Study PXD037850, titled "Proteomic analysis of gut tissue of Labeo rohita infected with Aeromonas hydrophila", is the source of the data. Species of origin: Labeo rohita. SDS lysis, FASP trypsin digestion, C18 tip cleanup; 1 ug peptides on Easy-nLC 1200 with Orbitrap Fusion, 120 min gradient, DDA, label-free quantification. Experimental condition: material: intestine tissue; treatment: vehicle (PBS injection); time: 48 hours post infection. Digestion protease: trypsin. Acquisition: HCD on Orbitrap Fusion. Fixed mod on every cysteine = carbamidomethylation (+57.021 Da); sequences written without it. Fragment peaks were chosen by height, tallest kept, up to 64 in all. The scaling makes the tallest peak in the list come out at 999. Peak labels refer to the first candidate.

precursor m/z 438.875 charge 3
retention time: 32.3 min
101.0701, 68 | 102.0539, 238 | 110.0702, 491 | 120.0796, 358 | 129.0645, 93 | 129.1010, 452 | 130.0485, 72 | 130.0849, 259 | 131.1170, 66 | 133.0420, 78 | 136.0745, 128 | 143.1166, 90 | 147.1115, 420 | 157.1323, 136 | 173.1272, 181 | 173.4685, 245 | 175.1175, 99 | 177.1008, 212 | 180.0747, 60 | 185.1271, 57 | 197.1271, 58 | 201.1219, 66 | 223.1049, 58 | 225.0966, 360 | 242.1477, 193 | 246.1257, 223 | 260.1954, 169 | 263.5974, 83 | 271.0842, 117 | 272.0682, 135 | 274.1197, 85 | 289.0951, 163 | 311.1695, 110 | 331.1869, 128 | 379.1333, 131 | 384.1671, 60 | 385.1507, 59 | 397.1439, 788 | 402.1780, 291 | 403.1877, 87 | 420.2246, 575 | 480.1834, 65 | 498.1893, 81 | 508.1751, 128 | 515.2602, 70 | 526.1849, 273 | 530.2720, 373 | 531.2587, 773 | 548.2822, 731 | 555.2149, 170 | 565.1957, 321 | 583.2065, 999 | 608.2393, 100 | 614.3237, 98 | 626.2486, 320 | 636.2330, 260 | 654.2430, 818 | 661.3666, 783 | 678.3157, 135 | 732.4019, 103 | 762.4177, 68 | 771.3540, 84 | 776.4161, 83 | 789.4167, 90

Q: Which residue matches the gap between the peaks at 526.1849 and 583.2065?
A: The two peaks differ by 57.0216; this matches glycine (G), residue mass 57.0215.

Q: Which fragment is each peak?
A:
ion	m/z
y1 +K	147.1115
y2 +L	260.1954
y3 +C	420.2246
y4 +Q	548.2822
y5 +L	661.3666
y5++	331.1869
y6 +A	732.4019
y7 +G	789.4167
b2 +HS	225.0966
b4 +GD	397.1439
b5 +E	526.1849
b5++	263.5974
b6 +G	583.2065
b7 +A	654.2430
b8++ +L	384.1671
y1-H2O	129.1010
y1-NH3	130.0849
y4-H2O	530.2720
y4-NH3	531.2587
b4-H2O	379.1333
b5-H2O	508.1751
b6-H2O	565.1957
b7-H2O	636.2330
a5	498.1893
a6	555.2149
a7	626.2486
int GA	129.0645
int AL-CO	157.1323
int AL	185.1271
int LQ	242.1477
int CL-CO	246.1257
int CL	274.1197
int QC	289.0951
int LQC	402.1780
int LQCL	515.2602
immonium Q	101.0701
immonium E	102.0539
immonium H	110.0702
immonium C(cam)	133.0420

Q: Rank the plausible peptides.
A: HSGDEGALQCLK
Probability correct: 99%
Could also be: none found

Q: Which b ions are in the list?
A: b2, b4, b5, b6, b7 and b8.

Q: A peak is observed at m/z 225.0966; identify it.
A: The ion at m/z 225.0966 is b2, corresponding to the first 2 residues (HS), charge 1+.

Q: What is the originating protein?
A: Serotransferrin (H4Q32_003929, A0ABQ8MX81), residues 135 to 146.

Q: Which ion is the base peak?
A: m/z 583.2065 is due to b6, that is, the first 6 residues (HSGDEG), charge 1+.